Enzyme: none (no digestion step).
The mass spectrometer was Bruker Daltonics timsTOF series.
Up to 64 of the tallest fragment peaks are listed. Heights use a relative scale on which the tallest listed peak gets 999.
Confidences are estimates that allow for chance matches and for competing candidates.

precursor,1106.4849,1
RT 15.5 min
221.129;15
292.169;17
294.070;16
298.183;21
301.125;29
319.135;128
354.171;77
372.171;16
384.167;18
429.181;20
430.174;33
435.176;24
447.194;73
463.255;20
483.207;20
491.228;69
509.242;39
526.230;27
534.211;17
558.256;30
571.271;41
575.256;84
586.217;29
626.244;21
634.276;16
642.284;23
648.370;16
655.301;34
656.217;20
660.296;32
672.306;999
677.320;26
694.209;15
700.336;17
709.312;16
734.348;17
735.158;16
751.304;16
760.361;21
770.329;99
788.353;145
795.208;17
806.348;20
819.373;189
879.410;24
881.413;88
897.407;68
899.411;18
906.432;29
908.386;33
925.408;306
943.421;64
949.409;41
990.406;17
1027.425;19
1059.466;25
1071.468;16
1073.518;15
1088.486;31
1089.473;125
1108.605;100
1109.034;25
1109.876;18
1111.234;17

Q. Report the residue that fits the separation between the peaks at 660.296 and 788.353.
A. The gap comes to 128.057. The residue that fits is glutamine (Q), residue mass 128.059.

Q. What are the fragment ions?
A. 672.306 = y6 | 925.408 = b9 | 819.373 = y7 | 788.353 = b8 | 319.135 = y2 | 1089.473 = parent-NH3 | 770.329 = b8-H2O | 575.256 = y5 | 354.171 = internal PGAQ | 447.194 = y3 | 491.228 = internal PGAQH | 897.407 = a9 | 908.386 = b9-NH3 | 660.296 = b7 | 1088.486 = parent-H2O | 301.125 = y2-H2O | 642.284 = b7-H2O | 760.361 = a8 | 429.181 = y3-H2O

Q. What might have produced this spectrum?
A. ASEFPGAQHY (prob. 99%)